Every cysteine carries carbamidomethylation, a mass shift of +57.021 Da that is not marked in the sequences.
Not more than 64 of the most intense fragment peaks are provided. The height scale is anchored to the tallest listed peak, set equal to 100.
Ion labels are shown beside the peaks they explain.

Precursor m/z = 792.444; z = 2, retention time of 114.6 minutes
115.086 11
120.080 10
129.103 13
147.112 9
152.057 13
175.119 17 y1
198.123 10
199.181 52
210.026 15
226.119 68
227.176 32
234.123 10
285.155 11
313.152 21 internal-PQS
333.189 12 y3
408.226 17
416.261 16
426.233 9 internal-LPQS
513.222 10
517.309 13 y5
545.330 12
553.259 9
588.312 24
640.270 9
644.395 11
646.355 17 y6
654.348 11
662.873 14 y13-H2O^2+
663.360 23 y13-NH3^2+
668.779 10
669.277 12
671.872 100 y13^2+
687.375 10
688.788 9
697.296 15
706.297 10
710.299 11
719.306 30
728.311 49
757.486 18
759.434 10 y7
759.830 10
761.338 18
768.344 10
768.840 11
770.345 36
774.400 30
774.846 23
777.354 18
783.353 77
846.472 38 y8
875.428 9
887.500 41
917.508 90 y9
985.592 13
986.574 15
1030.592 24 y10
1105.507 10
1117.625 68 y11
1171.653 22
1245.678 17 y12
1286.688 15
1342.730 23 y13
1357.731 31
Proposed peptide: AGLPQSIASLEALTGR [0.99]
Modified residues: none
Chemical formula: C68H118N20O23
Cleavages seen: 11 of 15
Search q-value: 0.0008
Measured neutral mass: 1582.873 Da
Order not shown by the fragments: A1-L3, A12-L13, T14-G15

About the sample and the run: Digest: trypsin. Analysis was carried out on Q Exactive.